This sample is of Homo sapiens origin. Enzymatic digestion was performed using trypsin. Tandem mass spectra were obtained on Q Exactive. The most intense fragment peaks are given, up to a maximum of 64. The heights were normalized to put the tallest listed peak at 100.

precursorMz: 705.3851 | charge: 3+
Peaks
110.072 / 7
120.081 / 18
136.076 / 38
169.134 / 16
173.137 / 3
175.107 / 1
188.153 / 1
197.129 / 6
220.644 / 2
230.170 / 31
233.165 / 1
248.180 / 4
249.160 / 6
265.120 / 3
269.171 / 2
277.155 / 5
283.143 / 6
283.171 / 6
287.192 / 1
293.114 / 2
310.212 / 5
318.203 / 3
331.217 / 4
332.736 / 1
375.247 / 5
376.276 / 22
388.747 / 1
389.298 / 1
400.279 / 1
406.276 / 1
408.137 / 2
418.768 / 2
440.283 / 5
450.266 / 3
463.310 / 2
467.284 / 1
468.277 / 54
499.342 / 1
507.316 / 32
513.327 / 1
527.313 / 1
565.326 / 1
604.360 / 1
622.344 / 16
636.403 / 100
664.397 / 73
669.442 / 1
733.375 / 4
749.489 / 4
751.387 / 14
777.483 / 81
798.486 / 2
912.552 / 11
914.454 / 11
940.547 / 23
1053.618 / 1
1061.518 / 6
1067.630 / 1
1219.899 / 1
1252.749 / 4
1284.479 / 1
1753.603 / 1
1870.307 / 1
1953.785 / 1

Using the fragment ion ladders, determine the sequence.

Precursor m/z 705.3851, charge 3+, neutral mass 2113.133 Da.

The y-ion series, read from the C-terminus, with a start of 19.018 (water plus a proton):
y1 376.276: +357.258 = K(+229.16)
y2 507.316: +131.040 = M
y3 622.344: +115.028 = D
y4 751.387: +129.043 = E
y5 914.454: +163.067 = Y
y6 1061.518: +147.064 = F
End of the y ladder to MH+: 1052.62 = an unresolved gap

b fragments, read from the N-terminus, starting with one proton (1.007):
b1 331.217: +330.210 = T with the terminal +229.16
b2 468.277: +137.060 = H
b3 565.326: +97.049 = P
b4 664.397: +99.071 = V
b5 777.483: +113.086 = L/I
b6 940.547: +163.064 = Y

Given the precursor mass, the b ion at 940.547 and the y ion at 1061.518 break bonds that are 113.08 apart: L/I

Spectrum assigned to [TMT6plex]-THPVLYLFYEDMK[TMT6plex] (calc. 2113.132 Da). Note that the steps do not separate L from I.

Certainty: 0.99
Identified fragments:
636.403 → a4
777.483 → b5
664.397 → b4
468.277 → b2
136.076 → Imm-Y
507.316 → y2
230.170 → whole tag
940.547 → b6
376.276 → y1
120.081 → Imm-F
622.344 → y3
169.134 → internal-PV-CO
751.387 → y4
914.454 → y5
912.552 → a6
110.072 → Imm-H
249.160 → internal-LY-CO
1061.518 → y6
197.129 → internal-PV
283.171 → b3++
440.283 → a2
277.155 → internal-LY
310.212 → internal-PVL
733.375 → y4-H2O
331.217 → b1
749.489 → a5
450.266 → b2-H2O
265.120 → internal-YE-CO
293.114 → internal-YE
408.137 → internal-YED
565.326 → b3
527.313 → b7++